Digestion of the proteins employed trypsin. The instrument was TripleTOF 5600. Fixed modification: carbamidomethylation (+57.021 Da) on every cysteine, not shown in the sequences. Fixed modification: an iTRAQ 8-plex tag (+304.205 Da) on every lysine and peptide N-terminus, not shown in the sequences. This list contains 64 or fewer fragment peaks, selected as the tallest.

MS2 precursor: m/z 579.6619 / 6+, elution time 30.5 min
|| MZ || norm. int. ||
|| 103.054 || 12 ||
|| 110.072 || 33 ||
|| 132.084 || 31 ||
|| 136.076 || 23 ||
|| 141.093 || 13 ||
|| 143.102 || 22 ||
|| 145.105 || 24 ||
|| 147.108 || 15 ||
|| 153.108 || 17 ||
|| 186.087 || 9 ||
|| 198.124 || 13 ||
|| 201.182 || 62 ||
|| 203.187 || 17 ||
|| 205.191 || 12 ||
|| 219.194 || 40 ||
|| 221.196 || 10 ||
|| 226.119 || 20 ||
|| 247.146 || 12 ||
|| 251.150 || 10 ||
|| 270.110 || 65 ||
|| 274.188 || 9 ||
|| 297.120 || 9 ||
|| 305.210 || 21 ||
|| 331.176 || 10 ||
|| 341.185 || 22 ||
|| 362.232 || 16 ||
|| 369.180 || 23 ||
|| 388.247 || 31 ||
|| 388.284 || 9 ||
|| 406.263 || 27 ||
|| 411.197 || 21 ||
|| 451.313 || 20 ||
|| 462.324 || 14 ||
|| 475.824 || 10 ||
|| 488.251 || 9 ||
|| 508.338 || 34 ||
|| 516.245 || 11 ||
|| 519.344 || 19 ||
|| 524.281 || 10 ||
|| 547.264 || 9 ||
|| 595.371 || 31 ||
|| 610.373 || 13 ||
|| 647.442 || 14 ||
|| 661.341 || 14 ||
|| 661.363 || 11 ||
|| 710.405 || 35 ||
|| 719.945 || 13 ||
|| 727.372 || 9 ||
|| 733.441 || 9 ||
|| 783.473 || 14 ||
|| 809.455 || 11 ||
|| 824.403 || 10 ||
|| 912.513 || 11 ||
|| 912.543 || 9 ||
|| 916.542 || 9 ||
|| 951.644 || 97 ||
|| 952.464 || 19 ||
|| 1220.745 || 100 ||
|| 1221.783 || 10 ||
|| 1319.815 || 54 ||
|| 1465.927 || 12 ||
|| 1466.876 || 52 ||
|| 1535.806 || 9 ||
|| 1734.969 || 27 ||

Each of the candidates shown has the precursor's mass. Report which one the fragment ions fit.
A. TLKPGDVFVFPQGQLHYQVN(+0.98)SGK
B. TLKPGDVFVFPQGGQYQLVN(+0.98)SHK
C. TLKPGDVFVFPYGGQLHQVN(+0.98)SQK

Answer: A, TLKPGDVFVFPQGQLHYQVN(+0.98)SGK. How many b and y ions match? 13 for A, 9 for B and 8 for C.

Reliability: 98%
Marked peaks: 110.072 = immonium H | 136.076 = immonium Y | 186.087 = internal-QG | 198.124 = internal-PQ-CO | 226.119 = internal-PQ | 247.146 = internal-VF | 251.150 = internal-LH | 270.110 = internal-PGD | 305.210 = cleaved tag | 369.180 = internal-PGDV | 406.263 = b1 | 411.197 = internal-PQGQ | 451.313 = y1 | 508.338 = y2 | 516.245 = internal-PGDVF | 519.344 = b2 | 524.281 = internal-PQGQL | 595.371 = y3 | 661.341 = internal-PQGQLH | 710.405 = y4 | 783.473 = b9++ | 809.455 = y5 | 951.644 = b3 | 1220.745 = b6 | 1319.815 = b7 | 1466.876 = b8 | 1535.806 = y11